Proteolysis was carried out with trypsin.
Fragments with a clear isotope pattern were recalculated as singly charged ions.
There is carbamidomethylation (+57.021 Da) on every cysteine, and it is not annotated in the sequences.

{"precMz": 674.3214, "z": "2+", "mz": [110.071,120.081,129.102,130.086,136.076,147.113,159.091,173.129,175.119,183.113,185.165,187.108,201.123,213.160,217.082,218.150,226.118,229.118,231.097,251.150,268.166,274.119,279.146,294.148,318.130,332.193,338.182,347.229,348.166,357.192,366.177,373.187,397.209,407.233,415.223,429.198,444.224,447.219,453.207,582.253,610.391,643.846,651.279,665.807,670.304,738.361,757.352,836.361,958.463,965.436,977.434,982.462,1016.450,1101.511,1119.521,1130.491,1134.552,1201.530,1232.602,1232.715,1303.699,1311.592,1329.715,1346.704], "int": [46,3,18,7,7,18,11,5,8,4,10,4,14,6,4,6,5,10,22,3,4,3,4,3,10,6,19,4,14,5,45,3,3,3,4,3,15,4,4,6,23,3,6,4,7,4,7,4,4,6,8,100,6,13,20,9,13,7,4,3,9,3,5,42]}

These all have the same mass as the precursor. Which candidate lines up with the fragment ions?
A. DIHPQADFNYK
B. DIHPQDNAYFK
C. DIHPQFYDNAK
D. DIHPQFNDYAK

The answer is C. Matches (b and y ions) = 8 for A, 8 for B, 14 for C and 11 for D.

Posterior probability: 99%
Annotated peaks: 110.071 is H immonium; 120.081 is F immonium; 129.102 is y1-H2O; 130.086 is y1-NH3; 136.076 is Y immonium; 147.113 is y1; 201.123 is a2; 218.150 is y2; 226.118 is PQ internal; 229.118 is b2; 251.150 is IH internal; 332.193 is y3; 338.182 is a3; 348.166 is b3-H2O; 366.177 is b3; 373.187 is PQF internal; 447.219 is y4; 651.279 is PQFYD internal; 665.807 is parent-NH3++; 738.361 is b6; 757.352 is y6; 965.436 is y8-NH3; 982.462 is y8; 1016.450 is b8; 1101.511 is y9-H2O; 1119.521 is y9; 1130.491 is b9; 1201.530 is b10; 1232.602 is y10